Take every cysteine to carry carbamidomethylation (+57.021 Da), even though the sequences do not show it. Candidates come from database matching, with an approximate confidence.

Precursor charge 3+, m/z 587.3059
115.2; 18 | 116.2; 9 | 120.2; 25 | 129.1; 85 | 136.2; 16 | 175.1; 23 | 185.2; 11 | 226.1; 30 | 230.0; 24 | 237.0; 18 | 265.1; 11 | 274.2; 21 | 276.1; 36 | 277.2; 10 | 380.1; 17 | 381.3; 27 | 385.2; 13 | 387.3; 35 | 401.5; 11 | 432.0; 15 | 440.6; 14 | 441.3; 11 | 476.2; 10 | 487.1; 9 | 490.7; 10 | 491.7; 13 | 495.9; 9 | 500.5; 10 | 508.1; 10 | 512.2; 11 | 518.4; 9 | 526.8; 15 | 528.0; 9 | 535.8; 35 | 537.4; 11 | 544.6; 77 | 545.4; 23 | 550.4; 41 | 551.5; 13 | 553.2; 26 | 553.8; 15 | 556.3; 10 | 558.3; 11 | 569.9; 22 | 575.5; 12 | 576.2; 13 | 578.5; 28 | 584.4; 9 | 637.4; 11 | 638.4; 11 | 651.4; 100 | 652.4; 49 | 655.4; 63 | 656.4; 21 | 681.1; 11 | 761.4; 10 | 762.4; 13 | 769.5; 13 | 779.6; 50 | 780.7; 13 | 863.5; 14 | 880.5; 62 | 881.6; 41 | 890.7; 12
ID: FKTYDPQTQTYIVR
Assignment confidence: confident
Modifications: none
Monoisotopic mass: 1758.8941 Da
Share of listed intensity explained: 41%
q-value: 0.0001
Residues the ladder does not order: F1-K2, T3-D5, P6-T8
Ion assignments: 175.1 is y1, 274.2 is y2, 387.3 is y3, 550.4 is y4, 651.4 is y5, 779.6 is y6, 276.1 is b2, 655.4 is b5, 491.7 is b8^2, 761.4 is y6-H2O, 762.4 is y6-NH3, 637.4 is b5-H2O, 880.5 is y7 or b7, 136.2 is immonium Y, 551.5 is y4 M+1, 652.4 is y5 M+1, 656.4 is b5 M+1, 780.7 is y6 M+1

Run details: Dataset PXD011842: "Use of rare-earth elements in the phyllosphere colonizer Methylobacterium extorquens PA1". Sample organism: Methylorubrum extorquens PA1. Sample details: strain: PA1; material: bacterial cells; setting: in planta (Arabidopsis thaliana phyllosphere). The digest was prepared with trypsin. Fragmentation: HCD; instrument: Orbitrap Fusion. The fragment scans are low resolution (about ±0.5 m/z).